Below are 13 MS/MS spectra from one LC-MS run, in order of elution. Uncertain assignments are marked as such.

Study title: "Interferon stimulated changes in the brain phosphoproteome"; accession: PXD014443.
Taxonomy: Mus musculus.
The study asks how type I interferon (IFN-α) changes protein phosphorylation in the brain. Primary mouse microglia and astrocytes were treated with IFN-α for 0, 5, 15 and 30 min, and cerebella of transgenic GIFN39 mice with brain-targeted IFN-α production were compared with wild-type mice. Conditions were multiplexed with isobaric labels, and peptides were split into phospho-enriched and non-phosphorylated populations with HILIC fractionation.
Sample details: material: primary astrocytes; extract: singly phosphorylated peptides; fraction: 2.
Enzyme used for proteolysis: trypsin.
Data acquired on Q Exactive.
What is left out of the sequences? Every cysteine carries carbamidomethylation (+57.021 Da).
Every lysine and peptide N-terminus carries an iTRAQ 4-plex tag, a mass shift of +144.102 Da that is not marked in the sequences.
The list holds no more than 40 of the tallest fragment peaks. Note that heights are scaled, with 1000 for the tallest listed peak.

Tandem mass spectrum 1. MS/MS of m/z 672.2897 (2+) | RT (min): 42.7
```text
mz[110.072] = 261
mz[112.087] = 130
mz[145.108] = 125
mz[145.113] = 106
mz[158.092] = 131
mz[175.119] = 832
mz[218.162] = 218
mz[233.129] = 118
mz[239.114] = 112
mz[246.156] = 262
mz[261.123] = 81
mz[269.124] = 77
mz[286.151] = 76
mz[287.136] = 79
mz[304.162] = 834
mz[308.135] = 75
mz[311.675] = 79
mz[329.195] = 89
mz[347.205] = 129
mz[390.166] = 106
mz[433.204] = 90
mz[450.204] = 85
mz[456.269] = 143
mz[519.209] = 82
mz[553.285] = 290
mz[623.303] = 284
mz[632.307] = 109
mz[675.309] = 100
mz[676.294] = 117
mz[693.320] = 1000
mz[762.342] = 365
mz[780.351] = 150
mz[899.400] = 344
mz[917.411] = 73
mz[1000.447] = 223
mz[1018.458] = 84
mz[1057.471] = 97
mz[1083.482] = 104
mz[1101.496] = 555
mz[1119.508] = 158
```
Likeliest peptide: TTHS(+79.97)PYEER (prob. 99%)
Precursor error: -2.1 ppm
Fragment matches: [(110.072, "imm H"), (112.087, "imm R-NH3"), (145.108, "intact tag"), (158.092, "y1-NH3"), (175.119, "y1"), (218.162, "a1"), (233.129, "int. PY-CO"), (239.114, "int. TH"), (246.156, "b1"), (261.123, "int. PY"), (286.151, "y2-H2O"), (287.136, "y2-NH3"), (304.162, "y2"), (329.195, "b2-H2O"), (347.205, "b2"), (390.166, "int. PYE"), (433.204, "y3"), (450.204, "y7-H3PO4^2"), (456.269, "a3"), (519.209, "int. PYEE"), (553.285, "b4-H3PO4"), (623.303, "precursor-H3PO4^2"), (675.309, "y5-H2O"), (676.294, "y5-NH3"), (693.320, "y5"), (762.342, "y6-H3PO4"), (899.400, "y7-H3PO4"), (1000.447, "y8-H3PO4")]

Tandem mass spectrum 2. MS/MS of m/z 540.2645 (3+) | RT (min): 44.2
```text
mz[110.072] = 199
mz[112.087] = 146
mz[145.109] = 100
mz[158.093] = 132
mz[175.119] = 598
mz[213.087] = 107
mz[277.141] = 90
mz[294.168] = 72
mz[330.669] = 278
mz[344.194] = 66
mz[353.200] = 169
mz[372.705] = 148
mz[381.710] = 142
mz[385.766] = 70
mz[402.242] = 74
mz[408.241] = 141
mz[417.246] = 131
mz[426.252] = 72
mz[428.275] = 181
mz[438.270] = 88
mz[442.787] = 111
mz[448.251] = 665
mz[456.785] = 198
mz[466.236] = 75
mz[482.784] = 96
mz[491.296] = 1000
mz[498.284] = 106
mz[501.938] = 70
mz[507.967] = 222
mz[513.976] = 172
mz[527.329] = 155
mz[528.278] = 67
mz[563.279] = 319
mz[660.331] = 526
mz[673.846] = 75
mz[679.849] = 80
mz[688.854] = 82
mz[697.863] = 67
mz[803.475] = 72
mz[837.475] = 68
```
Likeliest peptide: HRPST(+79.97)GVPDSSVR (prob. 60%); else HRPS(+79.97)TGVPDSSVR (prob. 40%)
Fragment matches (first sequence): [(110.072, "imm H"), (112.087, "imm R-NH3"), (145.109, "intact tag"), (158.093, "y1-NH3"), (175.119, "y1"), (213.087, "int. PD"), (330.669, "y6^2"), (344.194, "y3-NH3"), (353.200, "b5-H3PO4^2"), (381.710, "b6-H3PO4^2"), (438.270, "b2"), (448.251, "y4"), (563.279, "y5"), (660.331, "y6"), (673.846, "b12-H3PO4^2")]

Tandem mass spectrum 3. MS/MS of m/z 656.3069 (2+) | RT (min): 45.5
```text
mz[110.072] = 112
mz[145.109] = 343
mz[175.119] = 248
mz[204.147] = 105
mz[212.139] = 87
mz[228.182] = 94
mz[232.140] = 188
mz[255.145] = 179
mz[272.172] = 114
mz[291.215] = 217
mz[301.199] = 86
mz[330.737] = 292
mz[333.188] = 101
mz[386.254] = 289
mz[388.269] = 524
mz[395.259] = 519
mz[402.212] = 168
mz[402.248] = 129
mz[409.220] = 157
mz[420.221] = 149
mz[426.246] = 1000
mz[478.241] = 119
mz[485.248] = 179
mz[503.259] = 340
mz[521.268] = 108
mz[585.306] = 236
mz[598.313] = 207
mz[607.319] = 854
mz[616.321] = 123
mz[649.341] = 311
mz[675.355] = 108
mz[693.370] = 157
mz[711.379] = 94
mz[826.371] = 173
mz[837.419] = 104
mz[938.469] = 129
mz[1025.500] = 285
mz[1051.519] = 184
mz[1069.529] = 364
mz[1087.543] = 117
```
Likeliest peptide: STSTPTS(+79.97)PGPR (prob. 75%); else STST(+79.97)PTSPGPR (prob. 20%); else STSTPT(+79.97)SPGPR (prob. 5%)
Fragment matches (first sequence): [(145.109, "intact tag"), (175.119, "y1"), (204.147, "a1"), (232.140, "b1"), (255.145, "y2-NH3"), (272.172, "y2"), (333.188, "b2"), (402.212, "b3-H2O"), (409.220, "y4-NH3"), (420.221, "b3"), (426.246, "y4"), (503.259, "b4-H2O"), (521.268, "b4"), (607.319, "precursor-H3PO4^2"), (693.370, "y7-H3PO4")]

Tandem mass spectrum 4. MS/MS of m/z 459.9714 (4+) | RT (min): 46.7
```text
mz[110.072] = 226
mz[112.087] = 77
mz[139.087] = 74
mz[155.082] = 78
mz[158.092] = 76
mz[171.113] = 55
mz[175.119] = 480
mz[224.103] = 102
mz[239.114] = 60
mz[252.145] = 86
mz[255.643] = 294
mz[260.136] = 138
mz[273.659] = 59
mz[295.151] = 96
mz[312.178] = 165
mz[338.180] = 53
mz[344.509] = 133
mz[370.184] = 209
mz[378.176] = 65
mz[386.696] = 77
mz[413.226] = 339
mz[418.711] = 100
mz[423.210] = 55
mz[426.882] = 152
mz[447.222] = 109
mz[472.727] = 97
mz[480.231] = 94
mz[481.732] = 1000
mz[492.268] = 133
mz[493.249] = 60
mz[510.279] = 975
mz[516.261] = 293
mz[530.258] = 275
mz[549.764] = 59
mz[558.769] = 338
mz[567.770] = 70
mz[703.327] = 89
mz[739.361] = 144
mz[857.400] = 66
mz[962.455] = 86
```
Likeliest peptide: DHRGEPGS(+79.97)PGLPTHR (prob. 99%)
Precursor error: +0.8 ppm
Fragment matches: [(110.072, "imm H"), (112.087, "imm R-NH3"), (155.082, "int. PG"), (158.092, "y1-NH3"), (171.113, "int. GL"), (175.119, "y1"), (239.114, "int. TH"), (255.643, "y4^2"), (260.136, "b1"), (295.151, "y2-NH3"), (312.178, "y2"), (370.184, "b5^2"), (413.226, "y3"), (418.711, "b6^2"), (447.222, "b7^2"), (480.231, "int. HRGE"), (481.732, "b8-H3PO4^2"), (492.268, "y4-H2O"), (493.249, "y4-NH3"), (510.279, "y4"), (530.258, "b9-H3PO4^2"), (549.764, "y10^2"), (558.769, "b10-H3PO4^2"), (739.361, "b5"), (962.455, "b8-H3PO4")]

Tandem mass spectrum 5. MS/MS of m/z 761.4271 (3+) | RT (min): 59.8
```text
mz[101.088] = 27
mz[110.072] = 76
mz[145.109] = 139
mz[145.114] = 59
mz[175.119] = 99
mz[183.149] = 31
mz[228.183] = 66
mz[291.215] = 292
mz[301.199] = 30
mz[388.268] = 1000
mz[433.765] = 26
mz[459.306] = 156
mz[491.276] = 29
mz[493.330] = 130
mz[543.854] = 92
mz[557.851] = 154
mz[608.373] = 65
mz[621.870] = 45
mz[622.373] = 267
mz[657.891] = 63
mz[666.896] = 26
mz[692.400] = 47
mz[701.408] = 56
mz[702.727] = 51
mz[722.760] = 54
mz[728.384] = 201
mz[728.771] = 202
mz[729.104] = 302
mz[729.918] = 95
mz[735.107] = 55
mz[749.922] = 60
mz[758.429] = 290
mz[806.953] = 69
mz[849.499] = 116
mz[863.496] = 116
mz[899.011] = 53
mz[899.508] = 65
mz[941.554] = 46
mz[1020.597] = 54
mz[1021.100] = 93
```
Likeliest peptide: KVS(+79.97)KQEEASGGPLAPK (prob. 99%)
Precursor error: +2.8 ppm
Fragment matches: [(145.109, "intact tag"), (291.215, "y1"), (388.268, "y2"), (459.306, "y3"), (493.330, "b5-H3PO4^2"), (557.851, "b6-H3PO4^2"), (622.373, "b7-H3PO4^2"), (657.891, "b8-H3PO4^2"), (701.408, "b9-H3PO4^2"), (728.771, "precursor-H3PO4^3"), (729.104, "precursor-H3PO4^3 iso1"), (729.918, "b10-H3PO4^2"), (758.429, "b11-H3PO4^2"), (806.953, "b12-H3PO4^2"), (863.496, "b13-H3PO4^2"), (899.011, "b14-H3PO4^2"), (899.508, "b14-H3PO4^2 iso1"), (941.554, "y9")]

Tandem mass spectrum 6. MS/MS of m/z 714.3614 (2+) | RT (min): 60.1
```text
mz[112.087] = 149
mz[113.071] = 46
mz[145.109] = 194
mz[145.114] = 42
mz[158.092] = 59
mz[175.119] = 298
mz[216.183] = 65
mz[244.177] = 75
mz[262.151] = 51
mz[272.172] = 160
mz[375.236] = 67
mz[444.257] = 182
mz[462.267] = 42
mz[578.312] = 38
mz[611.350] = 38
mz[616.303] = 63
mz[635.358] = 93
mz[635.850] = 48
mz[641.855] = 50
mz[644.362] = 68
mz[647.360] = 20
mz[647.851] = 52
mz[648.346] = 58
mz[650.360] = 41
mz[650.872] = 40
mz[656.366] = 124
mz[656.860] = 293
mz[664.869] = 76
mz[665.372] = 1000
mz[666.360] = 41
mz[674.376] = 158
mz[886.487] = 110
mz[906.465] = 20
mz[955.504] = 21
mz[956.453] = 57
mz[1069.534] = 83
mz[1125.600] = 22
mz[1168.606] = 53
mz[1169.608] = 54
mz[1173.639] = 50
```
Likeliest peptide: VLSNRGDS(+79.97)LSR (prob. 98%)
Precursor error: +2.2 ppm
Fragment matches: [(112.087, "imm R-NH3"), (145.109, "intact tag"), (158.092, "y1-NH3"), (175.119, "y1"), (216.183, "a1"), (244.177, "b1"), (262.151, "y2"), (375.236, "y3"), (444.257, "y4-H3PO4"), (578.312, "b10-H3PO4^2"), (616.303, "y6-H3PO4"), (665.372, "precursor-H3PO4^2"), (886.487, "b7"), (955.504, "b8-H3PO4")]

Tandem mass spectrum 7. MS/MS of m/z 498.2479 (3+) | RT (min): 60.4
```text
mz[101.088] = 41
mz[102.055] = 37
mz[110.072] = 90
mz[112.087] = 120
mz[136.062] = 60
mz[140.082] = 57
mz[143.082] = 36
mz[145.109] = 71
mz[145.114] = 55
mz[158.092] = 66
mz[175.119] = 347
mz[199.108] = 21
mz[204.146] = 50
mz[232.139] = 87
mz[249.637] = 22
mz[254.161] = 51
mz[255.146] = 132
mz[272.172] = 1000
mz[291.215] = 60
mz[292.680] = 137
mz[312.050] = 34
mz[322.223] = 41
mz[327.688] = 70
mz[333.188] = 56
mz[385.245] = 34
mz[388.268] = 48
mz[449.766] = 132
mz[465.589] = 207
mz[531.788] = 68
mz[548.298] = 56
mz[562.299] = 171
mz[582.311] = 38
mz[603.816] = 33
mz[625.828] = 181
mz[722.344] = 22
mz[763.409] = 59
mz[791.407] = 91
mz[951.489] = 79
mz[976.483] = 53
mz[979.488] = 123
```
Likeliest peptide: STPS(+79.97)LERPEPR (prob. 99%)
Precursor error: +0.9 ppm
Fragment matches: [(102.055, "imm E"), (112.087, "imm R-NH3"), (145.109, "intact tag"), (158.092, "y1-NH3"), (175.119, "y1"), (199.108, "int. TP"), (204.146, "a1"), (232.139, "b1"), (249.637, "y4^2"), (254.161, "y2-H2O"), (255.146, "y2-NH3"), (272.172, "y2"), (327.688, "y5^2"), (333.188, "b2"), (465.589, "precursor-H3PO4^3"), (531.788, "y9-H3PO4^2"), (562.299, "b9-H3PO4^2"), (582.311, "y10-H3PO4^2")]

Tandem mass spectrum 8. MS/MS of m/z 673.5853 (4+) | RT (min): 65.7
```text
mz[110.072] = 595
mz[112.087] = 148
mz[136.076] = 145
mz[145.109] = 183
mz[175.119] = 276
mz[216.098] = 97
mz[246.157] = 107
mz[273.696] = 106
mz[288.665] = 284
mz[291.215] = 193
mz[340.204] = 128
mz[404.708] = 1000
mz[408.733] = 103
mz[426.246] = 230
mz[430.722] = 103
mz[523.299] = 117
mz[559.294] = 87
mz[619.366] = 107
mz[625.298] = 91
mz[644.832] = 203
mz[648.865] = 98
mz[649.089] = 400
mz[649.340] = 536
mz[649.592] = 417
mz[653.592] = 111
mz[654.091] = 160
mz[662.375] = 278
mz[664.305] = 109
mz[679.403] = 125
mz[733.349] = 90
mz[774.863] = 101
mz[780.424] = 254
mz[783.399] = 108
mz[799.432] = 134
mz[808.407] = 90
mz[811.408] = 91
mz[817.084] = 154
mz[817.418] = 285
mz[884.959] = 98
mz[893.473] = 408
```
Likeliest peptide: TSSRYS(+79.97)PESQSQTVLHPRPGPR (prob. 90%)
Precursor error: +2.7 ppm
Fragment matches: [(110.072, "imm H"), (112.087, "imm R-NH3"), (136.076, "imm Y"), (145.109, "intact tag"), (175.119, "y1"), (216.098, "int. SQ"), (246.157, "b1"), (288.665, "b4^2"), (340.204, "y6^2"), (404.708, "b6-H3PO4^2"), (408.733, "y7^2"), (426.246, "y4"), (559.294, "b4-NH3"), (625.298, "b10-H3PO4^2"), (649.089, "precursor-H3PO4^4"), (649.340, "precursor-H3PO4^4 iso1"), (649.592, "precursor-H3PO4^4 iso2"), (662.375, "y6-NH3"), (679.403, "y6"), (780.424, "y14^2"), (799.432, "y7-NH3"), (808.407, "b6-H3PO4"), (884.959, "y16-NH3^2"), (893.473, "y16^2")]

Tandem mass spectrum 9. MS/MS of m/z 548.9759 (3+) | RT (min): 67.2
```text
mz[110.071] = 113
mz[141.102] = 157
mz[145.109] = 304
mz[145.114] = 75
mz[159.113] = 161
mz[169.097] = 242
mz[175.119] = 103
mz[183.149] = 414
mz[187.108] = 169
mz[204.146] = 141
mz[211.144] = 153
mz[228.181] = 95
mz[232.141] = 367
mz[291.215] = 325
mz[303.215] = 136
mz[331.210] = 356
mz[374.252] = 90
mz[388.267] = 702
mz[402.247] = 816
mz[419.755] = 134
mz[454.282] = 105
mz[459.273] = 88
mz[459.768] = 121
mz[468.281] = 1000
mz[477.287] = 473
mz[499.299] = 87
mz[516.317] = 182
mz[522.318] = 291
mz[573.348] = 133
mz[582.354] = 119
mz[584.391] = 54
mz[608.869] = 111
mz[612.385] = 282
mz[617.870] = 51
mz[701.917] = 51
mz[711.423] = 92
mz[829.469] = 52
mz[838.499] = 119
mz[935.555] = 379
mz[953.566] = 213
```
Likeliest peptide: SVAPLPPQRS(+79.97)PK (prob. 99%)
Precursor error: +3.3 ppm
Fragment matches: [(141.102, "int. AP-CO"), (145.109, "intact tag"), (169.097, "int. AP"), (183.149, "int. PL-CO"), (204.146, "a1"), (211.144, "int. PL"), (232.141, "b1"), (291.215, "y1"), (303.215, "a2"), (331.210, "b2"), (374.252, "a3"), (388.267, "y2"), (402.247, "b3"), (419.755, "y6-H3PO4^2"), (468.281, "y7-H3PO4^2"), (499.299, "b4"), (516.317, "precursor-H3PO4^3"), (573.348, "y9-H3PO4^2"), (584.391, "a5"), (608.869, "y10-H3PO4^2"), (612.385, "b5"), (838.499, "y6-H3PO4"), (935.555, "y7-H3PO4")]

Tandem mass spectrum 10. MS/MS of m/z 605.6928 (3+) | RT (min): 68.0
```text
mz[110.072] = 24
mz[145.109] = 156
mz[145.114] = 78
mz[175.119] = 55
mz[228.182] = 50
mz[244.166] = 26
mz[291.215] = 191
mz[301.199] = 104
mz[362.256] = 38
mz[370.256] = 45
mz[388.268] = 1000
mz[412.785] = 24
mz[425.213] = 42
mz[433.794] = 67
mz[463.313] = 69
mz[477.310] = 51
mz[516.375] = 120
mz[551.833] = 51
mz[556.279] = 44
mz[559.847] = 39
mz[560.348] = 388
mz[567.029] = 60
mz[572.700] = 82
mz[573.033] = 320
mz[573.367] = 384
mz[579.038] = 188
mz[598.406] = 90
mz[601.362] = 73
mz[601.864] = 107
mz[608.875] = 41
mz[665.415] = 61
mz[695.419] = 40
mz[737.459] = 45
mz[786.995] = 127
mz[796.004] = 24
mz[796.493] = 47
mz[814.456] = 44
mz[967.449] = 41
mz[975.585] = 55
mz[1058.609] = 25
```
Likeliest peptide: VKPPRSPS(+79.97)PLPK (prob. 98%)
Precursor error: +1.2 ppm
Fragment matches: [(145.109, "intact tag"), (291.215, "y1"), (370.256, "y2-H2O"), (388.268, "y2"), (433.794, "b5^2"), (477.310, "b6^2"), (516.375, "b2"), (560.348, "b8-H3PO4^2"), (573.033, "precursor-H3PO4^3"), (573.367, "precursor-H3PO4^3 iso1"), (598.406, "y4"), (601.362, "y10-H3PO4^2"), (601.864, "y10-H3PO4^2 iso1"), (608.875, "b9-H3PO4^2"), (665.415, "b10-H3PO4^2"), (737.459, "y11-H3PO4^2")]

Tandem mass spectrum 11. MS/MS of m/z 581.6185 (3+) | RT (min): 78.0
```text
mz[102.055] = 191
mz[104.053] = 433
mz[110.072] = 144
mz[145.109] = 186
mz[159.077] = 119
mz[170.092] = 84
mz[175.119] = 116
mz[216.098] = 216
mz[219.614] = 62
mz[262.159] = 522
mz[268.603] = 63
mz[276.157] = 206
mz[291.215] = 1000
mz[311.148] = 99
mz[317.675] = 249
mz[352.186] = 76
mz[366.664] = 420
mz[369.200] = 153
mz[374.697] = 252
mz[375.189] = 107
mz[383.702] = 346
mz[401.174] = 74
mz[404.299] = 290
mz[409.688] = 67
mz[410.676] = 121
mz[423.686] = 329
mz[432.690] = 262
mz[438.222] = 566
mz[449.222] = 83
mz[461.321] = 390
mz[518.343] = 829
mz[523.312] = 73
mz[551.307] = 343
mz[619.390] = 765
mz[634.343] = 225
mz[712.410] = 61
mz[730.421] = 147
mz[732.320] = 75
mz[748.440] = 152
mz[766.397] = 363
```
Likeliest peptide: SHS(+79.97)ITNMETGGLK (prob. 90%); else S(+79.97)HSITNMETGGLK (prob. 5%)
Precursor error: +1.3 ppm
Fragment matches (first sequence): [(102.055, "imm E"), (104.053, "imm M"), (110.072, "imm H"), (145.109, "intact tag"), (159.077, "int. TG"), (216.098, "int. TN"), (219.614, "b3-H3PO4^2"), (268.603, "b3^2"), (276.157, "b4-H3PO4^2"), (291.215, "y1"), (366.664, "b5-H2O^2"), (369.200, "b2"), (383.702, "b6-H3PO4^2"), (404.299, "y2"), (423.686, "b6-H2O^2"), (432.690, "b6^2"), (438.222, "b3-H3PO4"), (449.222, "b7-H3PO4^2"), (461.321, "y3"), (518.343, "y4"), (551.307, "b4-H3PO4"), (619.390, "y5"), (730.421, "y6-H2O"), (732.320, "b5-H2O"), (748.440, "y6"), (766.397, "b6-H3PO4")]

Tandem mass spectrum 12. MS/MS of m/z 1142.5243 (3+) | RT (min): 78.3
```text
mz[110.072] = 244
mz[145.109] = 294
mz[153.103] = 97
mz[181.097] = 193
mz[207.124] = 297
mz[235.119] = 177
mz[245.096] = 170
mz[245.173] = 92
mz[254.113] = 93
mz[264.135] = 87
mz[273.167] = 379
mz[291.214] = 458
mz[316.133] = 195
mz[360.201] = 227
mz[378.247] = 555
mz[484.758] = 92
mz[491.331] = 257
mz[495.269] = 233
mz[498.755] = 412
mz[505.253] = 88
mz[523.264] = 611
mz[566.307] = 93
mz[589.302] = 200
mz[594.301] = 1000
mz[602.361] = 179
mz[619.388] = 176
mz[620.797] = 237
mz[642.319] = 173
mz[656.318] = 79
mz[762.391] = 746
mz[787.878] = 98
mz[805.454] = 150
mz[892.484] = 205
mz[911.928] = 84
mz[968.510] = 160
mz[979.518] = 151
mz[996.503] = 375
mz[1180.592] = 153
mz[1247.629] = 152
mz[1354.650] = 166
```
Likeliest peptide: QSYAPAPHPM(+15.99)APPS(+79.97)PSTNSSSNSSGEQLSK (prob. 90%)
Precursor error: +0.7 ppm
Fragment matches: [(110.072, "imm H"), (145.109, "intact tag"), (207.124, "int. PH-CO"), (235.119, "int. PH"), (245.096, "int. PM(+15.99)"), (245.173, "a1"), (273.167, "b1"), (291.214, "y1"), (316.133, "int. PM(+15.99)A"), (360.201, "b2"), (378.247, "y2"), (491.331, "y3"), (495.269, "a3"), (498.755, "b8^2"), (505.253, "b3-H2O"), (523.264, "b3"), (566.307, "a4"), (594.301, "b4"), (602.361, "y4-NH3"), (619.388, "y4"), (620.797, "b10^2"), (656.318, "b11^2"), (762.391, "b6"), (787.878, "b14-H3PO4^2"), (805.454, "y6"), (892.484, "y7"), (911.928, "y17-H3PO4^2"), (968.510, "a8"), (979.518, "y8"), (996.503, "b8"), (1180.592, "y10"), (1247.629, "b11-CH4SO"), (1354.650, "y12")]

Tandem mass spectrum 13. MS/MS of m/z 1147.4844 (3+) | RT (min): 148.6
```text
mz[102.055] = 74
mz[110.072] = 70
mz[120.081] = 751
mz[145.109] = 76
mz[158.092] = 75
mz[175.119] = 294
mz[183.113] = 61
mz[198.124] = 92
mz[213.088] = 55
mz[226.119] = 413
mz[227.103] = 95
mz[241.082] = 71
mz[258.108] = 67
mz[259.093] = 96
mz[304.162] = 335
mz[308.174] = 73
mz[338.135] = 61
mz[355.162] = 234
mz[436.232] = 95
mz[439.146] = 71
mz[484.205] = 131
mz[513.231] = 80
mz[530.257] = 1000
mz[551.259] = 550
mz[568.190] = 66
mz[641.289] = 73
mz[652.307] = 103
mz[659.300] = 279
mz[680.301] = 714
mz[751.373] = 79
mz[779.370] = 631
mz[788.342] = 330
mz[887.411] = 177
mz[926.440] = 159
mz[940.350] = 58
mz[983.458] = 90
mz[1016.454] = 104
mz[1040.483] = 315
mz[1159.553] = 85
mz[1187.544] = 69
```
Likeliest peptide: YQDEVFGGFVTEPQEES(+79.97)EEEVEEPEER (prob. 80%); else YQDEVFGGFVT(+79.97)EPQEESEEEVEEPEER (prob. 15%)
Fragment matches (first sequence): [(102.055, "imm E"), (120.081, "imm F"), (145.109, "intact tag"), (158.092, "y1-NH3"), (175.119, "y1"), (198.124, "int. PQ-CO"), (226.119, "int. PQ"), (227.103, "int. EP"), (241.082, "int. EE-H2O"), (258.108, "int. QE"), (259.093, "int. EE"), (304.162, "y2"), (308.174, "b1"), (355.162, "int. EPQ"), (436.232, "b2"), (484.205, "int. EPQE"), (513.231, "y4-NH3"), (530.257, "y4"), (551.259, "b3"), (641.289, "y5-H2O"), (652.307, "a4"), (659.300, "y5"), (680.301, "b4"), (751.373, "a5"), (779.370, "b5"), (788.342, "y6"), (887.411, "y7"), (926.440, "b6"), (983.458, "b7"), (1016.454, "y8"), (1040.483, "b8"), (1159.553, "a9"), (1187.544, "b9")]